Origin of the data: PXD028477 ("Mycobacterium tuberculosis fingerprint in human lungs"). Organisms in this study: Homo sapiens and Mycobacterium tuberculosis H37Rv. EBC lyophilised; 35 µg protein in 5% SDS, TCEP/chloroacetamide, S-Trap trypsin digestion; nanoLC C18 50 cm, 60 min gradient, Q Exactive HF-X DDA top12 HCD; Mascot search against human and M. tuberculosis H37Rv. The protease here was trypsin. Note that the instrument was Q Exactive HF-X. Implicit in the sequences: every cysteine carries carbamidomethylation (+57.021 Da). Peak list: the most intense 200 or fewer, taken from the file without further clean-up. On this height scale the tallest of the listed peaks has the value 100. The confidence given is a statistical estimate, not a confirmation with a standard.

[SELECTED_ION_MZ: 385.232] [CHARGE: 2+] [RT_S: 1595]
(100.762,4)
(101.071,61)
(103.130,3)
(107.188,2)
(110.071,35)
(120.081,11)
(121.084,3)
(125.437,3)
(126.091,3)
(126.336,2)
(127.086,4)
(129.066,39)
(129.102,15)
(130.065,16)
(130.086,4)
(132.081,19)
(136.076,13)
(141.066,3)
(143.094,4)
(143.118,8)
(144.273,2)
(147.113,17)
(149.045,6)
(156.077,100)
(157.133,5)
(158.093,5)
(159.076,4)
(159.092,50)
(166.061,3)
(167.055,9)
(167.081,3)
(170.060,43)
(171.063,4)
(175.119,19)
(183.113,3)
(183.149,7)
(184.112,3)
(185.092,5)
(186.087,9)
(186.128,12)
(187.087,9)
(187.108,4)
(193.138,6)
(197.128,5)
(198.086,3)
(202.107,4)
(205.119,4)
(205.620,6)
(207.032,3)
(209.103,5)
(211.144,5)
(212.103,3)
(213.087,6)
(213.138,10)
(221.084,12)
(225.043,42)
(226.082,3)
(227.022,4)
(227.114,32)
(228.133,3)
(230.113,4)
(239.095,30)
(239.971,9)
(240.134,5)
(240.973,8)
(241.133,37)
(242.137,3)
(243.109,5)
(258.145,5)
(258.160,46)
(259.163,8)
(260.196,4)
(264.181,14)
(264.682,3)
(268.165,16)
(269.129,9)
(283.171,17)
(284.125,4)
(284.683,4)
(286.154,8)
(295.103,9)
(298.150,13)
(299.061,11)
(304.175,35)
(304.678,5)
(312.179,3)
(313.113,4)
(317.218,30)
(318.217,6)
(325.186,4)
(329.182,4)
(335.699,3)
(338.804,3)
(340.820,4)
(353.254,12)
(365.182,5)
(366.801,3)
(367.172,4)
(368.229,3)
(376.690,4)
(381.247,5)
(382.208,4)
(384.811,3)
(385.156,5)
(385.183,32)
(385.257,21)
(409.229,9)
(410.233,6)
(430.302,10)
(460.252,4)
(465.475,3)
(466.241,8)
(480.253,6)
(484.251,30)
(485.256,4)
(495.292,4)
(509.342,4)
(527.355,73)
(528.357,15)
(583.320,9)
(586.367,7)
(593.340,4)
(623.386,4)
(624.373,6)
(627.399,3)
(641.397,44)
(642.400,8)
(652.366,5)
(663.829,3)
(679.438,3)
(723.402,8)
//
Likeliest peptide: GANPLGLK (confidence 99%)
Calculated mass: 768.4494 Da | Explained intensity: 26% | Bond coverage: 6 of 7 | Taxon: Mycobacterium tuberculosis | Precursor neutral mass: 768.449 Da | Order taken from the database: G1-A2
Fragment matches: y5 527.355, a2 101.071, y6 641.397, b2 129.066, y3 317.218, y1 147.113, internal-PLG 268.165, y5 iso1 528.357, y1-H2O 129.102, y5^2 264.181, y4 430.302, y6 iso1 642.400, y6-NH3 624.373, internal-PLGL 381.247, b3 243.109, internal-NPLG 382.208, y1-NH3 130.086, internal-NPL 325.186, y2 260.196, b3-NH3 226.082, y5^2 iso1 264.682